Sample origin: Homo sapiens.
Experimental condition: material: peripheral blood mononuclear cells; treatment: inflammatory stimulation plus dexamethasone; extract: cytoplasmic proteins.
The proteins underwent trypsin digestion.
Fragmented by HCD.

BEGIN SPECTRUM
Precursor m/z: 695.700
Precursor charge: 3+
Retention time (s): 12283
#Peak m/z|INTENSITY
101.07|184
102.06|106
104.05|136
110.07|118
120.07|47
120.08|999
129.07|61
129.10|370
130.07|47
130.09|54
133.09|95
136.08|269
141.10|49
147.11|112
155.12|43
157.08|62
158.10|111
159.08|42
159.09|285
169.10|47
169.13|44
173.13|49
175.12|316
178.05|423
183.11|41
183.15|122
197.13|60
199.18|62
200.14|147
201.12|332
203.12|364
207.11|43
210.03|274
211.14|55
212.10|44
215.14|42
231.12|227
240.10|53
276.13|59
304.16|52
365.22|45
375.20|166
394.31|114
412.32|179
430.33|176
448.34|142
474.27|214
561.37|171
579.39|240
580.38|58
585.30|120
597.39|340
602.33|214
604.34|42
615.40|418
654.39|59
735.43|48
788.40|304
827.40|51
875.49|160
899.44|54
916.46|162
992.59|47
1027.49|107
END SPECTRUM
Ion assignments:
m/z 120.08: imm. F
m/z 175.12: y(1)+
m/z 788.40: y(6)+
m/z 159.09: imm. W
m/z 602.33: y(5)+
m/z 474.27: y(4)+
m/z 101.07: imm. Q
m/z 375.20: y(3)+
m/z 916.46: y(7)+
m/z 875.49: b(10)-H2O+
m/z 183.15: a(2)+
m/z 585.30: y(5)-NH3+
m/z 1027.49: y(8)-NH3+
m/z 102.06: imm. E
m/z 211.14: b(2)+
m/z 899.44: y(7)-NH3+
m/z 304.16: y(2)+
m/z 735.43: b(8)+
m/z 365.22: b(4)+
Likeliest peptide: LPGPLGTVASFQQWQVAER via the M+1 peak 75% or LPGPLGTVASFQ[+0.9840]QWQVAER 15%
The 1 Da shift has two readings: isotope or deamidation.
Taxon: Homo sapiens; Observed mass: 2084.078 Da (M+1 peak)